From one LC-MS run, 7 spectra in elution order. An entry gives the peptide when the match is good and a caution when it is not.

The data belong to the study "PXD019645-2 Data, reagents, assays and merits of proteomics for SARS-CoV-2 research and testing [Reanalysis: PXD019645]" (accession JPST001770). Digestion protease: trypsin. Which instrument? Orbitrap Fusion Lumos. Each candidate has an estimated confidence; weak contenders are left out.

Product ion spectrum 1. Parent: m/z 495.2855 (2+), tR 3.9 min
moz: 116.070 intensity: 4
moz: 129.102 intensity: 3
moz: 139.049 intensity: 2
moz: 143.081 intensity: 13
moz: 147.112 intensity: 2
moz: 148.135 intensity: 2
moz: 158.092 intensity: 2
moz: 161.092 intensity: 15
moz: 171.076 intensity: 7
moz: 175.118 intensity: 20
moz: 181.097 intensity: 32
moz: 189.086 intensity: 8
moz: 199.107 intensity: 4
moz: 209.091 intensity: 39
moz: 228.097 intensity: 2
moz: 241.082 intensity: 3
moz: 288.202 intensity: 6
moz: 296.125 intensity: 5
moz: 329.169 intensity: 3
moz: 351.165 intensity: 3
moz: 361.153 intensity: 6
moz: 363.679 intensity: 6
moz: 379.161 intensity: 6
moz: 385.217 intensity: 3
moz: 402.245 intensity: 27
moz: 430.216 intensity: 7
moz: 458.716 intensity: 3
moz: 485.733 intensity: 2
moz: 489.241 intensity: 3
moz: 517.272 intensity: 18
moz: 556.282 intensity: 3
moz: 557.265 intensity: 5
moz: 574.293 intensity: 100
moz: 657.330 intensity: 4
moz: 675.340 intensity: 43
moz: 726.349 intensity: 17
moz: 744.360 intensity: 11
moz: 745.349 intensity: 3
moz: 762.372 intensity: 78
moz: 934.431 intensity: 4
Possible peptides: no confident match
A peptide near this m/z would explain some peaks: EPSTGDNIR [z=2] - 175.118 [y1] | 288.202 [y2] | 402.245 [y3] | 517.272 [y4] | 574.293 [y5] | 675.340 [y6] | 762.372 [y7]

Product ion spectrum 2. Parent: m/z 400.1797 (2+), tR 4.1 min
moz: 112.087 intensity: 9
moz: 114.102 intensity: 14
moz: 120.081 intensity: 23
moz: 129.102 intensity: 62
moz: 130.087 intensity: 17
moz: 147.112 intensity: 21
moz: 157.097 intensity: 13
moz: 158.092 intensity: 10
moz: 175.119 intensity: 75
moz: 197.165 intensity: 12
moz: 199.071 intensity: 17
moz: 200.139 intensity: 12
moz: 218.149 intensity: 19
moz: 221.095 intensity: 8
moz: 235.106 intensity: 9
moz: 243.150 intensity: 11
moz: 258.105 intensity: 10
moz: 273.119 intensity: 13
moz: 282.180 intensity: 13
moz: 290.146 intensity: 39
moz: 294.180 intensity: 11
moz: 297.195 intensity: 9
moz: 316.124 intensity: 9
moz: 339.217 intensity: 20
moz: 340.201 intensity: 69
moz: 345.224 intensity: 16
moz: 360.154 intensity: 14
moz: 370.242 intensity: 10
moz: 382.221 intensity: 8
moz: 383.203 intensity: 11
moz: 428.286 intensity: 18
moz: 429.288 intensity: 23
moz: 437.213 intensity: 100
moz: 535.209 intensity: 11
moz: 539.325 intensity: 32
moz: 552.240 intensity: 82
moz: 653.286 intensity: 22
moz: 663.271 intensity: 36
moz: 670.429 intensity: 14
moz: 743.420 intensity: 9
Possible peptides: not identified

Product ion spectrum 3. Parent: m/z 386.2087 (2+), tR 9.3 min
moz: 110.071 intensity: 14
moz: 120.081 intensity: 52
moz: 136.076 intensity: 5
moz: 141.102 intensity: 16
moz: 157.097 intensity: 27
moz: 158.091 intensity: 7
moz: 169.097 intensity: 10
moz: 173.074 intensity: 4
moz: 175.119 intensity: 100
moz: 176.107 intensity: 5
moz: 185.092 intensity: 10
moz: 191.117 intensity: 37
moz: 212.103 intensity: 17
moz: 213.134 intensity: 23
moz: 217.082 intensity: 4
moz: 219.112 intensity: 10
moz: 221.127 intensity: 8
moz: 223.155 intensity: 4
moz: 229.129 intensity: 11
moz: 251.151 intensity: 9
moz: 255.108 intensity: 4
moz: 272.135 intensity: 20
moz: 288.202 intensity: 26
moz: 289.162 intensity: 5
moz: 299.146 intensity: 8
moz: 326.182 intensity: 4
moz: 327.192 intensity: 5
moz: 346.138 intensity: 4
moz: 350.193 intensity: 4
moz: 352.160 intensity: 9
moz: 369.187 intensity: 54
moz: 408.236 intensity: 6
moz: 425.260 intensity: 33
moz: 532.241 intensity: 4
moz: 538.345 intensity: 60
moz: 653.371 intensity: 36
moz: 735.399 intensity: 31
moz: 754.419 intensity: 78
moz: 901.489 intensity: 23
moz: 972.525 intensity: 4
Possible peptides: no confident match

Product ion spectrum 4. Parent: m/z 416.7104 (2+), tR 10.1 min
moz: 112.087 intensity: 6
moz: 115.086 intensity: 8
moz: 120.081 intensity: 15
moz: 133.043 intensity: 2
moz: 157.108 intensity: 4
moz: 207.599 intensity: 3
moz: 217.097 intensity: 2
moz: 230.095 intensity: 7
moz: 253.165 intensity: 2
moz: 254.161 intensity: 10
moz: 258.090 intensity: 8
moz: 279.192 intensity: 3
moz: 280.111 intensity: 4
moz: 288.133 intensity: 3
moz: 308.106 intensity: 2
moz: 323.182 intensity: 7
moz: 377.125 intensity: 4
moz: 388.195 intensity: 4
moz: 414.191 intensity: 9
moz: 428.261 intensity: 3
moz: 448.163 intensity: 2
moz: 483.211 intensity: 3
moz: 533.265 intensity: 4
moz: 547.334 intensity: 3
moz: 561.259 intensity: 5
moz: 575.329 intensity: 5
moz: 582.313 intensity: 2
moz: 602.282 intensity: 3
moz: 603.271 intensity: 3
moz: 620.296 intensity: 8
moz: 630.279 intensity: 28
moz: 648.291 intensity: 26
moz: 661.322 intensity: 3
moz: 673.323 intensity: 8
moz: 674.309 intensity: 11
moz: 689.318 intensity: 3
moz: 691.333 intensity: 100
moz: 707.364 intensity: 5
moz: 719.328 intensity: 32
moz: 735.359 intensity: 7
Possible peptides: no confident match

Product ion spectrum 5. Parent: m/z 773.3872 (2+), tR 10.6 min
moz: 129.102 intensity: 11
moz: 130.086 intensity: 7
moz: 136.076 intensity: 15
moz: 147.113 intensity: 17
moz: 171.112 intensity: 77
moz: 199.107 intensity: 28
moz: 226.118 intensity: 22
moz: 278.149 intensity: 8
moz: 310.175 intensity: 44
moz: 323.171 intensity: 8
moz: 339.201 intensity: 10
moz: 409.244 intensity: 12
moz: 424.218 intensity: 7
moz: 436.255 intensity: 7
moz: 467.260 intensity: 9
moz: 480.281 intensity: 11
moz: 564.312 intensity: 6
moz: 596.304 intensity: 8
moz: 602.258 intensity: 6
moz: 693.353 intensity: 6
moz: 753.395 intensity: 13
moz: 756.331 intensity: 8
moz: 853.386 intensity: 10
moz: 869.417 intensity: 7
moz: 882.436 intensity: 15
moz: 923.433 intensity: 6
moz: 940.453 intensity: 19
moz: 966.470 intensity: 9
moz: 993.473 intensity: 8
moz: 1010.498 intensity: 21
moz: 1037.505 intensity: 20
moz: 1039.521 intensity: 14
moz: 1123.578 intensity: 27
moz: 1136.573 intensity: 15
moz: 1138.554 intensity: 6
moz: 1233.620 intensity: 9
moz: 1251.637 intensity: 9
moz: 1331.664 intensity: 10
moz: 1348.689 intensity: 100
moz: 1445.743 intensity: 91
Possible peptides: unknown

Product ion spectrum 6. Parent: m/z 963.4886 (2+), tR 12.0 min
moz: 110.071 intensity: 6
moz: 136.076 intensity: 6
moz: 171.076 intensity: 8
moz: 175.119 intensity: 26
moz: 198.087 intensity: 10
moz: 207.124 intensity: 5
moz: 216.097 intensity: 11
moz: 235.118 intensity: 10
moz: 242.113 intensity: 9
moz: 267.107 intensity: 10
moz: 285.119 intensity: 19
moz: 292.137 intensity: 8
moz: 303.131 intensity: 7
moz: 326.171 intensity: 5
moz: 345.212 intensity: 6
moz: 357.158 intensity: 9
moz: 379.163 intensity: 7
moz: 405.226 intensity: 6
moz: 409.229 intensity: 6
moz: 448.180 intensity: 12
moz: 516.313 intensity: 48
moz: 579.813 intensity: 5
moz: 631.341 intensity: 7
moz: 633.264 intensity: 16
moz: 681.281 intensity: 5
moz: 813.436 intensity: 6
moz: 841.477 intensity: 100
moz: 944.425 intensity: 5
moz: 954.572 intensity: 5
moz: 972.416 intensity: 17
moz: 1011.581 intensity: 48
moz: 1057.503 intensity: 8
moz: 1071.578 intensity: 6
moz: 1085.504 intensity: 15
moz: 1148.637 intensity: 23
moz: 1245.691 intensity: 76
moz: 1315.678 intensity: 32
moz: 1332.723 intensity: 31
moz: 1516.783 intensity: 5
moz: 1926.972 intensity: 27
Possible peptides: not identified

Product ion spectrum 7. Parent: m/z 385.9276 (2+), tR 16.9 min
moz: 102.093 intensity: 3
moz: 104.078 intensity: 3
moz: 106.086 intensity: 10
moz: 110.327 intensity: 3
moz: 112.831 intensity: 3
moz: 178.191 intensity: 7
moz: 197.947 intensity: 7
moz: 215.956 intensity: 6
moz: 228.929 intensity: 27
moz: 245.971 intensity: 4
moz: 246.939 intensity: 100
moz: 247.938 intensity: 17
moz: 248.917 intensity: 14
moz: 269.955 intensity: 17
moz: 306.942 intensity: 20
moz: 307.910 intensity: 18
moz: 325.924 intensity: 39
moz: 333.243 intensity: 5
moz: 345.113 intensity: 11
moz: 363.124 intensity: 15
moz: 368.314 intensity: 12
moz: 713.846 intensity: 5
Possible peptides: not identified